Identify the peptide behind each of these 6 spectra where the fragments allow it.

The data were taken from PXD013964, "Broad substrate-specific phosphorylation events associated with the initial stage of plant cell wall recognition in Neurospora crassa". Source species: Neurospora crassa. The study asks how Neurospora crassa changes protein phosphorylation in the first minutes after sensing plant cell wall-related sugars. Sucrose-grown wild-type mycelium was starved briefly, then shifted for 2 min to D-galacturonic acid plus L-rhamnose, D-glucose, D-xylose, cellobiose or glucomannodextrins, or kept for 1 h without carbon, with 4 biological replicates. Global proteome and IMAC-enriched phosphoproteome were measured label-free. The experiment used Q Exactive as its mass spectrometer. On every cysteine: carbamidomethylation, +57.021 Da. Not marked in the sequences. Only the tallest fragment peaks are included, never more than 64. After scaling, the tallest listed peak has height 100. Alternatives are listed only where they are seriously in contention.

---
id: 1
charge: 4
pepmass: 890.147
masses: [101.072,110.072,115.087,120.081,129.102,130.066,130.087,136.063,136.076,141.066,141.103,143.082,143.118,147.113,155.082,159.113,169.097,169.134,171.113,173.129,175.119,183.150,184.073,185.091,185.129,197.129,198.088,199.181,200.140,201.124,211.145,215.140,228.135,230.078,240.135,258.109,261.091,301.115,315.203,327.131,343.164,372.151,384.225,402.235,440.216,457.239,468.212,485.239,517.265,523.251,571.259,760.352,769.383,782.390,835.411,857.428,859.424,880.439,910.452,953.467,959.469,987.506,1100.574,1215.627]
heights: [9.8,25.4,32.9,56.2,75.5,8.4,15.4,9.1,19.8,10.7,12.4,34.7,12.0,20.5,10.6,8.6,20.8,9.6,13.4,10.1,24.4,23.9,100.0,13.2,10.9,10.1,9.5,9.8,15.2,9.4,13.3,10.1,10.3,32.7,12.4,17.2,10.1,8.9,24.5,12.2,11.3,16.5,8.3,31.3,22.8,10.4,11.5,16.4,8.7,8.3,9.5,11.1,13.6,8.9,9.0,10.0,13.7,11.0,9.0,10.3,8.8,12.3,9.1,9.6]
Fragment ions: none
Putative peptide: not identified

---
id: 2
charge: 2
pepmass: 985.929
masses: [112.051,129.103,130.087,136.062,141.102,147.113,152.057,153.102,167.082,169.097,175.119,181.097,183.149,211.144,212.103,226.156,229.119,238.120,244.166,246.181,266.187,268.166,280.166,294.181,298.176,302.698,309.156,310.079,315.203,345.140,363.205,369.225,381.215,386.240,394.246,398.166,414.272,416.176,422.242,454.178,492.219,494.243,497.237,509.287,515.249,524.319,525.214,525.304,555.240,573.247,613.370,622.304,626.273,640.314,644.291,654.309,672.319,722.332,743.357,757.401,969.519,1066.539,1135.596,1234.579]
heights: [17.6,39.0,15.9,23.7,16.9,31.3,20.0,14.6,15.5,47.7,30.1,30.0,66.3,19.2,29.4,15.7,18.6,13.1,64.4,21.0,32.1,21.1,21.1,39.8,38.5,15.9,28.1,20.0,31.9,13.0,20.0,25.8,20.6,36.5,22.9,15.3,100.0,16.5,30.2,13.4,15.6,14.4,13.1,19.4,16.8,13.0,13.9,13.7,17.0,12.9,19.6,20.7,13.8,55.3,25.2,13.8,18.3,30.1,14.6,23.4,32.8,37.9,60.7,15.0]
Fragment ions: y1 +K = 147.113, y2 +V = 246.181, y4 +PA = 414.272, y6 +AQ = 613.370, y9 +PMQ = 969.519, b3 +AGT(ph) = 310.079, y1-H2O = 129.103, y1-NH3 = 130.087, y5-NH3 = 525.304, y11-H3PO4 = 1135.596, b3-H3PO4 = 212.103, b4-H3PO4 = 309.156, b5-H3PO4 = 422.242, b7-H3PO4 = 640.314, int PAV = 268.166, int PIS-H2O = 280.166, int PIS = 298.176
Putative peptide: AGT(ph)PISMPS(ph)PMQAQPAVK
Probability correct: 85%
Close rivals: AGTPIS(ph)MPS(ph)PMQAQPAVK [15%]
Modifications: phosphorylation on T3 and phosphorylation on S9
Stretches of unproven order: A1-T3, P4-S9, P10-Q12, A13-Q14, P15-A16

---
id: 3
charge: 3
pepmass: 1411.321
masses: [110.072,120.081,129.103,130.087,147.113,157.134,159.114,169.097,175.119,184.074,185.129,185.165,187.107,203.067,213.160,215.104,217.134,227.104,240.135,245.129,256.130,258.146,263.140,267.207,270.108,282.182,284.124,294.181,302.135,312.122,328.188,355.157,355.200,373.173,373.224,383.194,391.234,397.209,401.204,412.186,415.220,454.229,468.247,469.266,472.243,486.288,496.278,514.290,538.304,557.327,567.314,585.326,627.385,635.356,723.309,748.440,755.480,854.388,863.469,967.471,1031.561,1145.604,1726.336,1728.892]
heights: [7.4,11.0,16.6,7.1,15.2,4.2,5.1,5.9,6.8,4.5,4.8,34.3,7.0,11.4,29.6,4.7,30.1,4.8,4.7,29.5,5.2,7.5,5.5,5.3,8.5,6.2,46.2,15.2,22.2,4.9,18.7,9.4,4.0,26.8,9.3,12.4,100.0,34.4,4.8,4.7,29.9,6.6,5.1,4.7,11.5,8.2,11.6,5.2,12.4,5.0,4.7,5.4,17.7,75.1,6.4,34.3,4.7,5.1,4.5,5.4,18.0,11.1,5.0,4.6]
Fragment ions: none
Putative peptide: none found

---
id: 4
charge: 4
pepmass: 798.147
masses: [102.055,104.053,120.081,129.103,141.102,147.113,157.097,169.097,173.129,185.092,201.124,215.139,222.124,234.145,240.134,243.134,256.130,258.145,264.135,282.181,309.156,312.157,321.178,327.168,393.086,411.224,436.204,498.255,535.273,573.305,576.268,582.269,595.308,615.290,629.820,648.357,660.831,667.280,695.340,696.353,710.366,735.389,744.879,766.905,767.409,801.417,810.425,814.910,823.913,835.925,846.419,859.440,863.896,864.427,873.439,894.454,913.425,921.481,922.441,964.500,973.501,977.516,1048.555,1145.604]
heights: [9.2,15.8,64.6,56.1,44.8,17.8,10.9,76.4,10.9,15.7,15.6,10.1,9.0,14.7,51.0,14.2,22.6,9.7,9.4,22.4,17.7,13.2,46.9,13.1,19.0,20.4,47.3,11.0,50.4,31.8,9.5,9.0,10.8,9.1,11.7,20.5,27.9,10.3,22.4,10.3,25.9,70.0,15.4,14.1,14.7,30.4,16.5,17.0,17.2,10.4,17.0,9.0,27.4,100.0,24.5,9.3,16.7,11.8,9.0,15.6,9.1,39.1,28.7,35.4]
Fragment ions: none
Putative peptide: unassigned

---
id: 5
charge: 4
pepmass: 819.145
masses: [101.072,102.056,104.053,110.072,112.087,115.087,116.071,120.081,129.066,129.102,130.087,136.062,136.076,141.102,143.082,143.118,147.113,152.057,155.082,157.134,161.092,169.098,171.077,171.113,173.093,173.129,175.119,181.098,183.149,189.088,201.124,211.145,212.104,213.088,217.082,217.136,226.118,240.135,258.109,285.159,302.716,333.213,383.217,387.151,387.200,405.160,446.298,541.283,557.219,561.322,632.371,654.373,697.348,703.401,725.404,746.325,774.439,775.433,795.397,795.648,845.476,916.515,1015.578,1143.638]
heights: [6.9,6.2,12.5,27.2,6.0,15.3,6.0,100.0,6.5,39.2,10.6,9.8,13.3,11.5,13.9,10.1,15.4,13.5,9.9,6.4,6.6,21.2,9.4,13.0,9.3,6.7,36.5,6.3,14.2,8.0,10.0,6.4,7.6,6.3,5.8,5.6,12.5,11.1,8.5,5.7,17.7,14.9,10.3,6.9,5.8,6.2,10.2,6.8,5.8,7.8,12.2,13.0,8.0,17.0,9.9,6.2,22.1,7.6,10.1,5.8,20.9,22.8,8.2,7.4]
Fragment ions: none
Putative peptide: unassigned

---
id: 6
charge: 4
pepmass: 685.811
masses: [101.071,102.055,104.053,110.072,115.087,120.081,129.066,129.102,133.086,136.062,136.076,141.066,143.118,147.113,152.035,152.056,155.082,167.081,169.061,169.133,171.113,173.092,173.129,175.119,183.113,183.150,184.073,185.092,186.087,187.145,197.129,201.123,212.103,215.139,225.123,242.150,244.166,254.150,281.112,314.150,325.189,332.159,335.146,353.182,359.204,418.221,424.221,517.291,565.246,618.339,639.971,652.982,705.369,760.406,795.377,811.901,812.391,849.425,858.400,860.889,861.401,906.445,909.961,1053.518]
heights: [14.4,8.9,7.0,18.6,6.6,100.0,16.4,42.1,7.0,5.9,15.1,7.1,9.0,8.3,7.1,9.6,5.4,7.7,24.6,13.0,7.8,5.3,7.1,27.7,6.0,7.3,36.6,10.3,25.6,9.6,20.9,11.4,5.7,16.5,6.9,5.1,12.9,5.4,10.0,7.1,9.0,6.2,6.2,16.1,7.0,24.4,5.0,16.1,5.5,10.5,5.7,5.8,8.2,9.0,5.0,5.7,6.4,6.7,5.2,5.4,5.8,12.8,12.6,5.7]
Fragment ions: none
Putative peptide: no peptide assigned